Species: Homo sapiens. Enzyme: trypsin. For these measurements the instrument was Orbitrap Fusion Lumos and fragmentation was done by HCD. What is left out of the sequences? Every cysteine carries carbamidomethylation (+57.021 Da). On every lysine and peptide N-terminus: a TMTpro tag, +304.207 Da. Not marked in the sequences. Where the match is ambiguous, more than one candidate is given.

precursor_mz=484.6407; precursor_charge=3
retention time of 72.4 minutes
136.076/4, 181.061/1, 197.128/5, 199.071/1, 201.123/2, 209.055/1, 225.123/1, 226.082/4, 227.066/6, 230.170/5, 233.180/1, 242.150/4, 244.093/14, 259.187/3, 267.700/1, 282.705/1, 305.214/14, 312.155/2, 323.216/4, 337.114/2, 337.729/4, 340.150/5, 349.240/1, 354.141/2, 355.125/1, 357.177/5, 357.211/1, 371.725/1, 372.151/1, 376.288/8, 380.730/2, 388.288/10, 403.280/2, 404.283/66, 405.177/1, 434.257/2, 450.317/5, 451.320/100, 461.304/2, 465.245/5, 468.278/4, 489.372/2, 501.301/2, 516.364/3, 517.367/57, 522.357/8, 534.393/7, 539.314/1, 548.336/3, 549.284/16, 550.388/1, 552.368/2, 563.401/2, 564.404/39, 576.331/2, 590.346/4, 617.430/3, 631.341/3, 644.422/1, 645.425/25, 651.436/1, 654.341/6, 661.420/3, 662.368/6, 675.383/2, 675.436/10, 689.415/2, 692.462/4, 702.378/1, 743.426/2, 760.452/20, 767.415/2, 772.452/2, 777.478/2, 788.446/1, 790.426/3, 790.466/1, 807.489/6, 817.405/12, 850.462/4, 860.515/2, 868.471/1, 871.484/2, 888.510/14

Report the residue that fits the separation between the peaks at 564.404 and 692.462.
Peak-to-peak difference 128.058; matches glutamine (Q), residue mass 128.059.

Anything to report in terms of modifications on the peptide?
No reportable modification.

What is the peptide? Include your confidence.
* VLQDQLK 0.99

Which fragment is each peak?
451.32 y1
404.28 b1
517.37 b2
564.40 y2
645.43 b3
760.45 b4
244.09 internal QD
888.51 b5
305.21 whole tag
675.44 y3-NH3
376.29 a1
807.49 y4
357.18 internal LQD
692.46 y3
242.15 internal LQ
468.28 y5 2+
617.43 a3
860.52 a5
871.48 b5-NH3
743.43 b4-NH3
489.37 a2
282.71 y2 2+
372.15 internal QDQ
790.47 y4-NH3

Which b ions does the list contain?
b1, b2, b3, b4 and b5.